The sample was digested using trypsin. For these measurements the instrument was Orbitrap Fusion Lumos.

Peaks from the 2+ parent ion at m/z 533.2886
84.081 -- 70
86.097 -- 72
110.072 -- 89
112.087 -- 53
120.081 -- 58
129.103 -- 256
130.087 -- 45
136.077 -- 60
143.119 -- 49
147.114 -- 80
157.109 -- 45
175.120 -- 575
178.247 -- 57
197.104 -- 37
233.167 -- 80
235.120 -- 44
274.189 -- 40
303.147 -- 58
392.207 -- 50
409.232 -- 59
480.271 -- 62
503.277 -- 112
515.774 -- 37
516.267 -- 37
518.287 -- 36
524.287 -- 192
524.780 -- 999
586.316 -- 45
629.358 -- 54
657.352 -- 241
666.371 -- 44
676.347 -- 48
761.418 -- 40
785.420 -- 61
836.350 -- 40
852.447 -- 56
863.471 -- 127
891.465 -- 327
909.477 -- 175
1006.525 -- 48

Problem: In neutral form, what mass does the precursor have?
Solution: 1064.563 Da, which is the difference m/z − 1.00728 multiplied by 2.

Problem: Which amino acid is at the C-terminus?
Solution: Arginine (R).

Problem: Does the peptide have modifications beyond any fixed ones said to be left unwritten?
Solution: None.

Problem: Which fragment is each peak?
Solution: 175.120 [y1] | 409.232 [y3] | 480.271 [y4] | 666.371 [y6] | 852.447 [y7] | 909.477 [y8] | 586.316 [b5] | 657.352 [b6] | 891.465 [b8] | 157.109 [y1-H2O] | 392.207 [y3-NH3] | 197.104 [b2-NH3] | 235.120 [b4-H2O 2+] | 629.358 [a6] | 863.471 [a8] | 524.287 [parent-H2O 2+] | 524.780 [parent-NH3 2+] | 110.072 [immonium H] | 112.087 [immonium R-NH3]

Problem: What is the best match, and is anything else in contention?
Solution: RGWSVAPHR, probability 99%

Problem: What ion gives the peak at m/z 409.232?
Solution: m/z 409.232 is due to y3, that is, the last 3 residues (PHR), charge 1+.

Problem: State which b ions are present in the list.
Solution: b5, b6 and b8.

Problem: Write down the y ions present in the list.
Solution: y1, y3, y4, y6, y7 and y8.

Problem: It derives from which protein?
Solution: 4-alpha-glucanotransferase (CTM58_09695, A0A2M8TWR0), residues 74 to 82; it is shared, with other genes numbering 13.